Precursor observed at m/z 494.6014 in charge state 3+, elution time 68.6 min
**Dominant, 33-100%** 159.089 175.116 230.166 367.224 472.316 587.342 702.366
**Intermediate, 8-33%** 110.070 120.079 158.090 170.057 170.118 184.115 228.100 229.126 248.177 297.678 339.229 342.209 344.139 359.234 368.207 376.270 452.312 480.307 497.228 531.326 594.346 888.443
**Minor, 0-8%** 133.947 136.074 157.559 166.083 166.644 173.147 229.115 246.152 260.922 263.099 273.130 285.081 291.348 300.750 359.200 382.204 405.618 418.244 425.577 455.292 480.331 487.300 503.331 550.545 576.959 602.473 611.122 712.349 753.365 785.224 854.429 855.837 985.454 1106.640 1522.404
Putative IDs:
#1 (+229.16)-HINWDDLLAR, 99%
Modified residues: a TMT 6/10/11-plex tag on the N-terminus | Error: -11.2 ppm | Matched intensity: 71% | Cleavages seen: 9 of 9 | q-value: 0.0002 | Organism: Mus musculus | Residues the ladder does not order: none
Fragment annotation: immonium H (110.070); y1-NH3 (158.090); immonium W (159.089); y1 (175.116); b1++ (184.115); internal DL (229.115); y2-NH3 (229.126); cleaved tag (230.166); y2 (246.152); b3++ (297.678); a1 (339.229); y3-NH3 (342.209); internal DDL (344.139); y3 (359.234); b1 (367.224); b4-NH3++ (382.204); a2 (452.312); y4-NH3 (455.292); y4 (472.316); b2 (480.307); b6-NH3++ (497.228); y5 (587.342); b3 (594.346); y6 (702.366); y7 (888.443); y8-NH3 (985.454)

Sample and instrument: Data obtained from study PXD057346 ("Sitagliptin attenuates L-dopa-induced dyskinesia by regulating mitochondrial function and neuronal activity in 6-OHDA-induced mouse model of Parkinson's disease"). This one is from Mus musculus. Experimental condition: run type: fraction series; material: striatum; mixed conditions: vehicle + L-dopa and sitagliptin + L-dopa; fraction: fraction 07. Enzyme: trypsin. Instrument: Orbitrap Exploris 240 (fragmentation by HCD).